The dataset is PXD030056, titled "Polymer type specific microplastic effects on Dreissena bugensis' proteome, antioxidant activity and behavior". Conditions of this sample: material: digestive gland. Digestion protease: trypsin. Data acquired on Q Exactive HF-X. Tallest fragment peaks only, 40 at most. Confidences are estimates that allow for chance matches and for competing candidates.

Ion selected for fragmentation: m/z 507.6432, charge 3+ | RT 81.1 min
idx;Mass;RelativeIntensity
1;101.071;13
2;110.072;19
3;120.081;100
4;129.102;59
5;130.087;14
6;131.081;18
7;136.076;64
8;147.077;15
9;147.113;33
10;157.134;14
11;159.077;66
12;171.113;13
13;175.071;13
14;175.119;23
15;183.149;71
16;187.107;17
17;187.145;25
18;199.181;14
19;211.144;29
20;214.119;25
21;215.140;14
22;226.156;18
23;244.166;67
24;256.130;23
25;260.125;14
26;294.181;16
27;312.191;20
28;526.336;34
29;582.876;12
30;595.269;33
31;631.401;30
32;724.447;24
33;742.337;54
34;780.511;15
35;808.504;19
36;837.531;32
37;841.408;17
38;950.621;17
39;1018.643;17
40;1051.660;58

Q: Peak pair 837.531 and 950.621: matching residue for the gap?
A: They sit 113.090 apart, and that matches leucine or isoleucine (L/I) (residue mass 113.084).

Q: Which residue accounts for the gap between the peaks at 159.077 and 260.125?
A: The difference is 101.048, which corresponds to threonine (T), residue mass 101.048.

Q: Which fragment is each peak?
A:
147.113,y1
244.166,y2
724.447,y6
837.531,y7
950.621,y8
1051.660,y9
526.336,y9 2+
582.876,y10 2+
631.401,y11 2+
159.077,b2
260.125,b3
129.102,y1-H2O
130.087,y1-NH3
226.156,y2-H2O
131.081,a2
256.130,internal GTP
294.181,internal TPI-H2O
312.191,internal TPI

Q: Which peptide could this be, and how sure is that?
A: TGTPITLLNRPIPK - very strong, 99%

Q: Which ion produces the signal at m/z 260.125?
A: The signal at m/z 260.125 is annotated b3: the first 3 residues (TGT), charge 1+.

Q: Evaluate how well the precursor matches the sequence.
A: Calculated m/z: 507.6435; error: -0.6 ppm.